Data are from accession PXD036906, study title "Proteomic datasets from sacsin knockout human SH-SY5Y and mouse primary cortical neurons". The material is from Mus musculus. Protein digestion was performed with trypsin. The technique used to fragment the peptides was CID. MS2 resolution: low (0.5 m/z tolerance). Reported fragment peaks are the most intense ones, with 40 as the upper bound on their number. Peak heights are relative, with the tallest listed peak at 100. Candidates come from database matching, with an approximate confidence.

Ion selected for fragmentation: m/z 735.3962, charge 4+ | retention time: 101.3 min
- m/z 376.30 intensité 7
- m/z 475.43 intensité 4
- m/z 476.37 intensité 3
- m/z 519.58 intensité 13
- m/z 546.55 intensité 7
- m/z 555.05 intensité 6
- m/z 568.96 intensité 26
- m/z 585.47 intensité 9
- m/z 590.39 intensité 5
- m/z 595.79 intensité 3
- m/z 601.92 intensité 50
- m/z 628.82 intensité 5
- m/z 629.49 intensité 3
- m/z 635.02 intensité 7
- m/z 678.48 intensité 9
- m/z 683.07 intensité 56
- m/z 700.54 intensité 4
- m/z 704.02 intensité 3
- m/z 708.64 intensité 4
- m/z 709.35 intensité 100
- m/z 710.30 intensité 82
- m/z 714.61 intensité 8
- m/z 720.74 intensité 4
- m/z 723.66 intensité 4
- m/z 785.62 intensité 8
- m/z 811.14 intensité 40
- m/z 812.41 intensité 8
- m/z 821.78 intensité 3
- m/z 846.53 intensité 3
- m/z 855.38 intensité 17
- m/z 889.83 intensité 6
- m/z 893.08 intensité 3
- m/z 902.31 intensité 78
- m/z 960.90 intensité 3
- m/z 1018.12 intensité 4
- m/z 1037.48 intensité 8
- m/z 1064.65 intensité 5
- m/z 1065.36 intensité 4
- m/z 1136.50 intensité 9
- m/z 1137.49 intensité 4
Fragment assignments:
- y1, 376.30
- y2, 475.43
- b7++, 519.58
- b8++, 568.96
- b3, 585.47
- y3, 590.39
- y11+++, 601.92
- y11-H2O++, 893.08
- y11++, 902.31
- b14++, 1018.12
- b7, 1037.48
- y14++, 1064.65
- b8, 1136.50
- b8 isotope, 1137.49
Shortlist: {"(+229.16)-EPEPEPEVPDTK(+229.16)LDWQDVK(+229.16)": "99%"}
Mods: a TMT 6/10/11-plex tag on the N-terminus, a TMT 6/10/11-plex tag on K12 and a TMT 6/10/11-plex tag on K19
Cleavages seen: 8 of 18
Stretches of unproven order: E1-E3, P4-E5, P6-E7, P9-D14, W15-Q16